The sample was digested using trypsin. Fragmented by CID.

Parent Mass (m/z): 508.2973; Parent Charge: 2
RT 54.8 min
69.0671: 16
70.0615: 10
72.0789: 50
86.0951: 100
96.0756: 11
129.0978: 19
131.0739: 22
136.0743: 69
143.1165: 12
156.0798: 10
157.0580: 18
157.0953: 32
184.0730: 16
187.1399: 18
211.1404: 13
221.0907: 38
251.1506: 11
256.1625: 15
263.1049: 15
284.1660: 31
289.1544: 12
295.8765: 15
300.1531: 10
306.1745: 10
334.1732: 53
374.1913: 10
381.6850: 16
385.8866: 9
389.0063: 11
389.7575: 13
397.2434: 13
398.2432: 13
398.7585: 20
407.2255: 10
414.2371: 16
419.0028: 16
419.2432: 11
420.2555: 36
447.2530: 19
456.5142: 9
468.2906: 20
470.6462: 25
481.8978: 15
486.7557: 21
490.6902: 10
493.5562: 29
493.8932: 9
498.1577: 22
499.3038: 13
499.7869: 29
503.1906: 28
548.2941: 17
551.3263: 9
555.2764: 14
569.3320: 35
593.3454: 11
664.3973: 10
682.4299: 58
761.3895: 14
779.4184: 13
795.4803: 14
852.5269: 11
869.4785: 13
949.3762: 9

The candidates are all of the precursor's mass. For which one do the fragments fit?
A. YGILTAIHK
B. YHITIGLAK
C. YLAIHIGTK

A
How many b and y ions match? 9 for A, 2 for B and 2 for C.

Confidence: 99%
Fragment annotation:
- 284.1660: y2+ +HK
- 468.2906: y4+ +AI
- 569.3320: y5+ +T
- 682.4299: y6+ +L
- 852.5269: y8+ +GI
- 221.0907: b2+ +YG
- 334.1732: b3+ +I
- 447.2530: b4+ +L
- 548.2941: b5+ +T
- 869.4785: b8+ +AIH
- 551.3263: y5-H2O+
- 664.3973: y6-H2O+
- 306.1745: a3+
- 499.3038: parent-H2O++
- 499.7869: parent-NH3++
- 86.0951: imm L/I
- 136.0743: imm Y